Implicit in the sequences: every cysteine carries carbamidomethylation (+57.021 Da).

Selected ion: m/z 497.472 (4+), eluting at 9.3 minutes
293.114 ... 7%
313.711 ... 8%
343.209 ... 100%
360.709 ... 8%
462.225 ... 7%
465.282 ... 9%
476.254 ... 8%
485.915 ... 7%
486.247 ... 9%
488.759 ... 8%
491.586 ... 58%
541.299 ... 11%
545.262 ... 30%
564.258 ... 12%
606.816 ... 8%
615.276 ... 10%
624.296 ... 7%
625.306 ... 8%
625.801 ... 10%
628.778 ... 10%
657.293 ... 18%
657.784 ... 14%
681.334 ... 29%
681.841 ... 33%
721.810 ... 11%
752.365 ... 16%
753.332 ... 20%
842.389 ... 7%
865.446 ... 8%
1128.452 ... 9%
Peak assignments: 343.209 y3 +PAR, 545.262 y5 +SD, 564.258 b10^2, 628.778 b11^2 +E, 657.293 b12^2 +G, 721.810 b13^2 +E, 462.225 b8-H2O^2
Top hit: GKDGYKYEGEEGESDPAR
Reliability: 0.90
PTMs: none
Elemental formula: C83H123N23O34
Calculated mass: 1985.8603 Da
Bond coverage: 5 of 17
Protein: 1,4-dihydroxy-2-naphthoyl-CoA synthase (menB, Q1D7L6)
Position in protein: 96-113
Taxon: Myxococcus xanthus
Observed mass: 1985.859 Da

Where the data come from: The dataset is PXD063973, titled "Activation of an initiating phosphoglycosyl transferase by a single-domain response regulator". Derived from Myxococcus xanthus DK 1622. Experimental condition: strain: DK1622 background; material: cells. The digestion used trypsin. Spectra were acquired by HCD fragmentation; the instrument was Orbitrap Exploris 480.